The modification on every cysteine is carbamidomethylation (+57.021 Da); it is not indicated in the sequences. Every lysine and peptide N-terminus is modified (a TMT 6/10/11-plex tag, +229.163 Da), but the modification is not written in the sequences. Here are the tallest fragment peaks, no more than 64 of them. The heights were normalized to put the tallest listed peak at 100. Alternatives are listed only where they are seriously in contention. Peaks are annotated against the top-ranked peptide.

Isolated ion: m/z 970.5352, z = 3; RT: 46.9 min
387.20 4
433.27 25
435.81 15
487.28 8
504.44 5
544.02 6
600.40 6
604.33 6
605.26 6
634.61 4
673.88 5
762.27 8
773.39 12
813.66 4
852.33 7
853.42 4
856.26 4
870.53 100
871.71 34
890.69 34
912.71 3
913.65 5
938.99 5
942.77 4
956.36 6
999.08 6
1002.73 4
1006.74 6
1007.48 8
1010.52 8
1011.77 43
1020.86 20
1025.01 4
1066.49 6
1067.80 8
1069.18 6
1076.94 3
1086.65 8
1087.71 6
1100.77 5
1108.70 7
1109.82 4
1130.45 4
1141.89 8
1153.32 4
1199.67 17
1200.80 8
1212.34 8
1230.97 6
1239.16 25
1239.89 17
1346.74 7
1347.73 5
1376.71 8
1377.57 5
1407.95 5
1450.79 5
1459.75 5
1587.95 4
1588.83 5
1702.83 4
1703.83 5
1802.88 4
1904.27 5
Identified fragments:
- y2, 433.27
- y6, 773.39
- y6^2, 387.20
- y7, 870.53
- y7^2, 435.81
- y8, 1007.48
- y8^2, 504.44
- y10^2, 604.33
- y13, 1450.79
- y16^2, 912.71
- y18^2, 1010.52
- y21^2, 1212.34
- b3, 487.28
- b5, 762.27
- b6, 890.69
- b8, 1086.65
- b9, 1199.67
- b10, 1346.74
- b11, 1459.75
- b13, 1587.95
- b14, 1702.83
- b17^2, 1020.86
- b18^2, 1069.18
- b20^2, 1153.32
- b22^2, 1239.16
- y12-NH3, 1376.71
- b17-H2O^2, 1011.77
- y7 13C, 871.71
- b8 13C, 1087.71
- b9 13C, 1200.80
- b10 13C, 1347.73
- y12-NH3 13C, 1377.57
- b14 13C, 1703.83
Matches:
#1 SAVFQQPVIFLGADVTHPPAGDGK, 99%
Modified residues: only the fixed ones
Formula: C128[13C]8H211N31[15N]2O37
Monoisotopic mass: 2908.5853 Da
Explained intensity: 73%
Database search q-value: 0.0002
Taxon: Homo sapiens
Measured neutral mass: 2908.584 Da

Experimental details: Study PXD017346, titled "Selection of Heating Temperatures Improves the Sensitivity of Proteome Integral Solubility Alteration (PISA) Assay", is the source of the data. Organism(s): Homo sapiens. Sample conditions: material: cell line lysate. Digestion was done with trypsin. Instrument used: Orbitrap Fusion. Fragmentation used: CID. The fragment scans are low resolution (about ±0.5 m/z).